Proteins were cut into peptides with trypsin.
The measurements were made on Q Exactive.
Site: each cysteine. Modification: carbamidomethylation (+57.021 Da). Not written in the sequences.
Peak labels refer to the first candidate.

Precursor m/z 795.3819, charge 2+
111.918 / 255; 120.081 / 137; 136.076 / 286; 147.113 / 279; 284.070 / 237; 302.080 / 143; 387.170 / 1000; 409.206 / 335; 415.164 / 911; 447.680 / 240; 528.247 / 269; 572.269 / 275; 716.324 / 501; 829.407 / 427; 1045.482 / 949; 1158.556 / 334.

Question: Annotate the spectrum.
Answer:
mz,ion
147.113,y1
409.206,y3
572.269,y4
716.324,y6
829.407,y7
1045.482,y9
1158.556,y10
120.081,Imm-F
136.076,Imm-Y

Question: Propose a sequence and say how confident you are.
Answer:
1. CSAIISELGSYFDK, probability 99%

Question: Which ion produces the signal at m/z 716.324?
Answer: m/z 716.324 is assigned as y6, that is, the last 6 residues (GSYFDK), charge 1+.

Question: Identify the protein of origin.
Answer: C-phycocyanin beta subunit (cpcB1, P06539), residues 154 to 167 (other genes whose proteins hold it: 1).

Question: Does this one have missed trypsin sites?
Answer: No site was missed.